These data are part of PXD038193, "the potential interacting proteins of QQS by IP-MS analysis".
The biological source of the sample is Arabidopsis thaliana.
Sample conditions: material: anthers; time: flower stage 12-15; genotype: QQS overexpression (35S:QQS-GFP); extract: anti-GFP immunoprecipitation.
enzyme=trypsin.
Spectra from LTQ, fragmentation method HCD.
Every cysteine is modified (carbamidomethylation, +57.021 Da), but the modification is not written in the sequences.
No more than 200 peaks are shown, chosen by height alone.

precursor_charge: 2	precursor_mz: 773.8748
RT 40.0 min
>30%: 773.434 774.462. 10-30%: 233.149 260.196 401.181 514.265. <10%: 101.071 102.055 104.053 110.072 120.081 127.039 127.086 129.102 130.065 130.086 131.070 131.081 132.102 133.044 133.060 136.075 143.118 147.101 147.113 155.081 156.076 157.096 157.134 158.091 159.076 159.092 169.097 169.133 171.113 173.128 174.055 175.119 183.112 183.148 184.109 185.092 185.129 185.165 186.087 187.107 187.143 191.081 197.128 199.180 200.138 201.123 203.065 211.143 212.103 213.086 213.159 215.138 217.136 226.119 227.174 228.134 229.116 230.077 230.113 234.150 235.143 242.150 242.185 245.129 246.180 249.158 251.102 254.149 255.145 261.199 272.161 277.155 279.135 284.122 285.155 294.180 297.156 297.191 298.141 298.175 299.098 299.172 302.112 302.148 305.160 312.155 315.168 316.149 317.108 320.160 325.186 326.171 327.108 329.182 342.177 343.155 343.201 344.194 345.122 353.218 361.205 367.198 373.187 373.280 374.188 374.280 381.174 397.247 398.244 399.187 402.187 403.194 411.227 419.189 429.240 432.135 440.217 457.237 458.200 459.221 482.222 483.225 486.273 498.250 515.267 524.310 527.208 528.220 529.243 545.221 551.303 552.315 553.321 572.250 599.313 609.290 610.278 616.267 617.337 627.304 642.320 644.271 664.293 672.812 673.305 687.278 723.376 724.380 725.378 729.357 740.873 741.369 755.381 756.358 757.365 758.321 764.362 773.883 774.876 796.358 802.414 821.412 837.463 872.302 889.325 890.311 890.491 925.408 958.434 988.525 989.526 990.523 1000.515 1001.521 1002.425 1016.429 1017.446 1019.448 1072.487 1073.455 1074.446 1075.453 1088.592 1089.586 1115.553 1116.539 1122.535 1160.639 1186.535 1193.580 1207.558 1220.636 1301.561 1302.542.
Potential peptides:
1) IAPSCLNDSDIQTL (90%)
Chemical formula: C64H107N17O25S
Monoisotopic mass: 1545.7345 Da
Precursor error: +0.4 ppm
Share of listed intensity explained: 9%
Residues whose order the peaks leave open: I1-A2, P3-C5, D8-S9
Ions assigned: 233.149: y2, 132.102: y1, 1073.455: b10, 101.071: imm(Q), 343.201: y3-H2O, 215.138: y2-H2O, 756.358: b7, 157.134: a2, 185.129: b2, 529.243: b5, 361.205: y3, 642.320: b6, 1186.535: b11, 234.150: y2 13C, 757.365: b7 13C, 133.044: imm(C(cam)), 958.434: b9